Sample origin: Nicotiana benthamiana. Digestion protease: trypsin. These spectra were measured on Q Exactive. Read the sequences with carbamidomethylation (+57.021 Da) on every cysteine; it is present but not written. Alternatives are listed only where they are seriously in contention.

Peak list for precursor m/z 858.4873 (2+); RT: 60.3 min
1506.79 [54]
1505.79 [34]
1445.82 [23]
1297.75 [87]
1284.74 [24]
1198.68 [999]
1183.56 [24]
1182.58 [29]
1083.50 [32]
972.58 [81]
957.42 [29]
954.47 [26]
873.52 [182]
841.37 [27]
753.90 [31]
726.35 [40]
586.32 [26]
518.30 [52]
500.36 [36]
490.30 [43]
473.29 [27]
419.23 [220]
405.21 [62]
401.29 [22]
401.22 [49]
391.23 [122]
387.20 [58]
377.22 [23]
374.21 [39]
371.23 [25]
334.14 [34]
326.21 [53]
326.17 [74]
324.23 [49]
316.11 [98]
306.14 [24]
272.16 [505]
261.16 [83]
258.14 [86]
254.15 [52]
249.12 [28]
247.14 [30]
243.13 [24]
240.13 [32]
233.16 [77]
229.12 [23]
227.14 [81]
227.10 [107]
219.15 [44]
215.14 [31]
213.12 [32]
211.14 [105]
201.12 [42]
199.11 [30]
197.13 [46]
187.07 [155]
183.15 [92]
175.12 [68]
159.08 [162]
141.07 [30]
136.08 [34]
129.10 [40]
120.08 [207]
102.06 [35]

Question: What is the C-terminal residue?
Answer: R (arginine).

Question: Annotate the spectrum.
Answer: 102.06 is imm. E, 120.08 is imm. F, 141.07 is b2-18, 159.08 is b2, 175.12 is y1, 197.13 is int VP, 199.11 is int PE-28, 201.12 is int EV-28, 219.15 is int FV-28, 227.10 is int PE, 229.12 is int EV, 233.16 is int LF-28, 247.14 is int FV, 254.15 is b3-18, 261.16 is int LF, 272.16 is b3, 326.17 is int VPE, 391.23 is a4, 401.22 is b4-18, 401.29 is y3, 419.23 is b4, 490.30 is a5, 500.36 is y4, 518.30 is b5, 586.32 is int PFEVL, 873.52 is y7, 972.58 is y8, 1198.68 is y10, 1297.75 is y11

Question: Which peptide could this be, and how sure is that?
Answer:
- SALFVPEVPFEVLIR - near certain

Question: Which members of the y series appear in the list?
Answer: y1, y3, y4, y7, y8, y10 and y11.

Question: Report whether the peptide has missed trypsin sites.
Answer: No missed cleavages.

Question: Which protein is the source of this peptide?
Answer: Dynamin-related protein 3B-like (LOC104240528, A0A1U7XVL8, Nicotiana sylvestris), residues 425 to 439; the same sequence is also encoded elsewhere (other genes: 1).

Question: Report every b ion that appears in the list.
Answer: b2, b3, b4 and b5.